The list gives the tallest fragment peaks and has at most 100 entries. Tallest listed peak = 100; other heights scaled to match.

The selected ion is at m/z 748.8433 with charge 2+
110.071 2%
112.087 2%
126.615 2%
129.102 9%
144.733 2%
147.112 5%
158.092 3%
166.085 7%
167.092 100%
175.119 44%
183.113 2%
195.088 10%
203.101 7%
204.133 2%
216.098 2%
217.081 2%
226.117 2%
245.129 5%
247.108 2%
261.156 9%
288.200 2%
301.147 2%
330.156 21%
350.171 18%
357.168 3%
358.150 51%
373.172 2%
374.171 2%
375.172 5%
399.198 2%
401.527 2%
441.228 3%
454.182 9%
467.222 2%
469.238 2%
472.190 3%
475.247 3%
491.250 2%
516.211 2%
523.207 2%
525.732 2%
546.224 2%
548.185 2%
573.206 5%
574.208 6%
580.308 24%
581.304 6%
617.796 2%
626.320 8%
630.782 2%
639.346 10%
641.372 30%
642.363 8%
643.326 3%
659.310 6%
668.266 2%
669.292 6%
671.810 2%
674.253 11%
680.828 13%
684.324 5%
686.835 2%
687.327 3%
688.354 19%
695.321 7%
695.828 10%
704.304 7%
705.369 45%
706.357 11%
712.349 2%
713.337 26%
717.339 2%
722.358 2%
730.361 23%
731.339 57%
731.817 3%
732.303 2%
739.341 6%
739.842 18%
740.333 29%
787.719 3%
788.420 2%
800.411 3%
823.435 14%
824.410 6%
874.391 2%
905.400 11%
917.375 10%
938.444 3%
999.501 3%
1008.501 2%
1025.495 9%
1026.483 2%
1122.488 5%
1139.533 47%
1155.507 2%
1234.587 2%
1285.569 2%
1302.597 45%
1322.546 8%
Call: H[Carbamidomethyl]YNSDKDLYER (moderate) or [Carbamidomethyl]-HYNSDKDLYER (very weak)
Localization is not certain.
Annotated peaks (first sequence):
a1	167.092
b2	358.150
y9	1139.533
y10	1302.597
y1	175.119
prec-17(2+)	740.333
y4	580.308
a2	330.156
prec-18(2+)	739.842
y6	823.435
b5	674.253
b7	917.375
y8	1025.495
b3-18	454.182
b10	1322.546
y7	938.444
y1-17	158.092
b3	472.190
y3	467.222
R-17 immonium	112.087
H immonium	110.071
y10-17	1285.569

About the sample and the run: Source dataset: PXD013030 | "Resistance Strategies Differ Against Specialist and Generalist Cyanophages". Experimental condition: organism: Synechococcus; treatment: cyanophage infection. Proteins were digested with trypsin. Which instrument and fragmentation? Q Exactive and HCD.